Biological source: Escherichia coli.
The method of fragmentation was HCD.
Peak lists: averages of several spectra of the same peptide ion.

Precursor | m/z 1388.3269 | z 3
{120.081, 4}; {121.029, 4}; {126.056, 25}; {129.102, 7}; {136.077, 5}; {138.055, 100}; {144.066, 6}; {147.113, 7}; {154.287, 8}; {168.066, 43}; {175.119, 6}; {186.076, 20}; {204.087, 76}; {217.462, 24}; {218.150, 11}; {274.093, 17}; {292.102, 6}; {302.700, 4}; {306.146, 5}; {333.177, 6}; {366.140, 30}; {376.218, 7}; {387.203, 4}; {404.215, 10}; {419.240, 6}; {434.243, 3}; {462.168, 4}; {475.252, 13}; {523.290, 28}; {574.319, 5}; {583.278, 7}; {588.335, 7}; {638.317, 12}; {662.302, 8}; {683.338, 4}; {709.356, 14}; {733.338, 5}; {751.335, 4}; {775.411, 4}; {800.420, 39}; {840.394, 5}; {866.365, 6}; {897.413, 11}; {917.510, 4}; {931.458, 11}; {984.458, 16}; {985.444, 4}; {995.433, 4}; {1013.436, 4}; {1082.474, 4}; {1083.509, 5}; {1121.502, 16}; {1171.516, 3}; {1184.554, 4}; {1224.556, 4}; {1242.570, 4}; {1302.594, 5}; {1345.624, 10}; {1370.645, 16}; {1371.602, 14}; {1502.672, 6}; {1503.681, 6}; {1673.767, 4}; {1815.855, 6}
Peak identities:
y1 +K	147.113
y2 +A	218.150
y3 +D	333.177
y4 +A	404.215
y5 +A	475.252
y6 +I	588.335
y8 +PD	800.420
y9 +M	931.458
y12 +NEQ	1302.594
y14 +AE	1502.672
b9	1121.502
b16	1815.855
y1-H2O	129.102
y11-NH3	1171.516
b12-H2O	1370.645
b31-NH3(2+)	1673.767
PDIAAD internal	583.278
Imm-Y	136.077
y14 isotope	1503.681
Leading candidate: DSEGNYLWRPGLELGQPSSLAGYGIAENEQMPDIAADAK
Est. probability: 90%
Molecular formula: C181H276N48O63S; Matched intensity: 24%; Backbone bonds with an ion: 12 of 38